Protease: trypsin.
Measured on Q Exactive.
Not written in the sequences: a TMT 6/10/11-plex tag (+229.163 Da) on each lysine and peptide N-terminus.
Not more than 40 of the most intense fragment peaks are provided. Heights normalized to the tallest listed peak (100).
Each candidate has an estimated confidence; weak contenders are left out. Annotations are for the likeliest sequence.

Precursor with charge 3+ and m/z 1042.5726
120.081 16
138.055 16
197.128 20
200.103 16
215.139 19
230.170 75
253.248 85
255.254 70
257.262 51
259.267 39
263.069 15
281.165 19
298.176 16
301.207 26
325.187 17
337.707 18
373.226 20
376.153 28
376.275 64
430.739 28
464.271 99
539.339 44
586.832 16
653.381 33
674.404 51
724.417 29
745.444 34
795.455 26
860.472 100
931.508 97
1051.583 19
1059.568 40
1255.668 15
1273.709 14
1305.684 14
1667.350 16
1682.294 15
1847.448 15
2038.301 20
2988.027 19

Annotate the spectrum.
376.275: y1 +K, 539.339: y2 +Y, 653.381: y3 +N, 724.417: y4 +A, 795.455: y5 +A, 301.207: b1 +A, 464.271: b2 +Y, 674.404: b4 +PL, 745.444: b5 +A, 860.472: b6 +D, 931.508: b7 +A, 1059.568: b8 +Q, 1273.709: b10 +LT, 197.128: internal LT-H2O, 200.103: internal AQ, 215.139: internal LT, 263.069: internal M(ox)D, 376.153: internal IM(ox)D, 230.170: intact tag

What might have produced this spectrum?
AYPLADAQLTITIM(ox)DLVQQAANYK (confidence 99%)

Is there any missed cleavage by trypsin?
No missed cleavages.